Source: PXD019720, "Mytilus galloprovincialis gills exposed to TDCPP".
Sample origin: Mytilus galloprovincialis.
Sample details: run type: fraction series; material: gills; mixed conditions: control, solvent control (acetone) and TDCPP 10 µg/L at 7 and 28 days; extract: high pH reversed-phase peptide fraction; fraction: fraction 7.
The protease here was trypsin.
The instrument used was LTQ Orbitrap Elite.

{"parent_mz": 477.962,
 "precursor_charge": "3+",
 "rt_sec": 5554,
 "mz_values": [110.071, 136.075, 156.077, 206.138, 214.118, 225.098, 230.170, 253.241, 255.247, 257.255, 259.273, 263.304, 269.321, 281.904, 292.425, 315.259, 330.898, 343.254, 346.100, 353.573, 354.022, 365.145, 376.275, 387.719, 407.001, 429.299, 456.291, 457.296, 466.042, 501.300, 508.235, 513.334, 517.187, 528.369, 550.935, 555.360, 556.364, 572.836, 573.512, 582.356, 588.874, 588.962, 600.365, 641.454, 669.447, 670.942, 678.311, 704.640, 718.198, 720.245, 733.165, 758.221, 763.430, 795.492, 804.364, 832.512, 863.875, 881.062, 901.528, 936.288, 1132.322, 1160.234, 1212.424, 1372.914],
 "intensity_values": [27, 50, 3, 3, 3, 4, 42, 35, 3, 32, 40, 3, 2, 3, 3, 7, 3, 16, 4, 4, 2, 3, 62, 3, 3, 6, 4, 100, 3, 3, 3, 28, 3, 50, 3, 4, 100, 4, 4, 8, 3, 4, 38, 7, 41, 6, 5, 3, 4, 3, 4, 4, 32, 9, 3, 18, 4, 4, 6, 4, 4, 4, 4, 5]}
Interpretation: [TMT6plex]-INVIYSHK[TMT6plex]
Confidence in the match: confident
Lower-ranked matches: none found
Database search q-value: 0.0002
Neutral mass: 1430.864 Da
Order not shown by the fragments: none
Assigned peaks:
- 376.275: y1 +K[TMT6plex]
- 513.334: y2 +H
- 600.365: y3 +S
- 763.430: y4 +Y
- 343.254: b1 +[TMT6plex]-I
- 457.296: b2 +N
- 556.364: b3 +V
- 669.447: b4 +I
- 832.512: b5 +Y
- 582.356: y3-H2O
- 901.528: b6-H2O
- 315.259: a1
- 429.299: a2
- 528.369: a3
- 641.454: a4
- 214.118: internal NV
- 225.098: internal SH
- 110.071: immonium H
- 136.075: immonium Y
- 230.170: intact tag